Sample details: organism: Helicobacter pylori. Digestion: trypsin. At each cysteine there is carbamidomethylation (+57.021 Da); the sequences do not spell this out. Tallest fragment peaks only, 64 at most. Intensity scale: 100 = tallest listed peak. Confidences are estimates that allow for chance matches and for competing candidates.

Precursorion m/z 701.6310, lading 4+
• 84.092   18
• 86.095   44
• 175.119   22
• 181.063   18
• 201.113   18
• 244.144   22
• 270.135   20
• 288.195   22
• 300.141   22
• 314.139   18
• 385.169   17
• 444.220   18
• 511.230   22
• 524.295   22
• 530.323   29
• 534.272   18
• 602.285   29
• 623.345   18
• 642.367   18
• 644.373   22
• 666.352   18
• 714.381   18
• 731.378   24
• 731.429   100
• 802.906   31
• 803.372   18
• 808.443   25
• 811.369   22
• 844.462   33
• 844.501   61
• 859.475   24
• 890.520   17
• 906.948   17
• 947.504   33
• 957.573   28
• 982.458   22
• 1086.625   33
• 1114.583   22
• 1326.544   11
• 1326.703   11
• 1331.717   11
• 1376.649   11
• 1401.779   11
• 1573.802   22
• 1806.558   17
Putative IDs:
#1 IMIHQPLGGAQGQASDIEIISNEILR (confidence 0.90)
Modifications: none
Monoisotopic mass: 2802.4698 Da
Error: +8.9 ppm
Bond coverage: 11 of 25
Protein: ATP-dependent Clp protease proteolytic subunit (clpP, P56156)
Species: Helicobacter pylori
Precursor neutral mass: 2802.495 Da
Stretches of unproven order: I1-Q5, P6-G9, A10-Q13, S15-D16, I20-S21, E23-L25
Labelled peaks:
844.501,y7
86.095,imm L/I
1086.625,y9
947.504,b9
802.906,b16²⁺
530.323,y4
957.573,y8
644.373,y5
175.119,y1
623.345,b5
666.352,b13²⁺
714.381,y6-NH3
1331.717,b13
1401.779,y12